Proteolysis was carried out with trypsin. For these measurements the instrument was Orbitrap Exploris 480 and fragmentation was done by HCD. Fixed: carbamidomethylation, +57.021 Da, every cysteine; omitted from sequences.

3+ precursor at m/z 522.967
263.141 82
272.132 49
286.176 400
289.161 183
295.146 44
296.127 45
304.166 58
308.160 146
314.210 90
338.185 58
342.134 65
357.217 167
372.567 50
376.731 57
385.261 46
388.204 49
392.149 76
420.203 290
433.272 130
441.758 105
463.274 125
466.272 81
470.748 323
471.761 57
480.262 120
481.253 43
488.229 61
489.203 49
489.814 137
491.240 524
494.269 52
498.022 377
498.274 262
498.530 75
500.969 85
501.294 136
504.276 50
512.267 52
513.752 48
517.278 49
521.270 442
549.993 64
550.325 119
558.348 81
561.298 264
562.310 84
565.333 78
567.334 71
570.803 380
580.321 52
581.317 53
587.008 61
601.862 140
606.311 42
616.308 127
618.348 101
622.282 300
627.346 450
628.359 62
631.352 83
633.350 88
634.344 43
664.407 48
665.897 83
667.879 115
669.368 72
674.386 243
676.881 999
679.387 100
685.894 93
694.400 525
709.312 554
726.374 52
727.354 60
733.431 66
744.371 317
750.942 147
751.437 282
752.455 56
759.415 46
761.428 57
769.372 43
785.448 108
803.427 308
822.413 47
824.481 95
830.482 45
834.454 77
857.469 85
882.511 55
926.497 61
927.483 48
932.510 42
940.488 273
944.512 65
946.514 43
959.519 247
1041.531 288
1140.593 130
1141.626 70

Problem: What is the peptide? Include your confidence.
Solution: TIVLVTHELGTVER [99%]

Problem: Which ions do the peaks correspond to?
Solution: y2 304.17, b3 314.21, int. VTH 338.19, y8++ 470.75, y4 504.28, y9-H2O++ 512.27, y9++ 521.27, y5 561.30, y10++ 570.80, y11-H2O++ 618.35, y11++ 627.35, y12-H2O++ 667.88, y6 674.39, y12++ 676.88, y13++ 733.43, y7 803.43, y8 940.49, y9 1041.53, y10 1140.59

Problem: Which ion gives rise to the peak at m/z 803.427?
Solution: What appears at m/z 803.427 is y7, namely the last 7 residues (ELGTVER), charge 1+.

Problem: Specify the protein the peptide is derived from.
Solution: O-antigen export system ATP-binding protein RfbB (rfbB, Q50863), residues 208 to 221; the same sequence is also encoded elsewhere (other genes: 1).

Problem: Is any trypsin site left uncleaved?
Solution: It has none.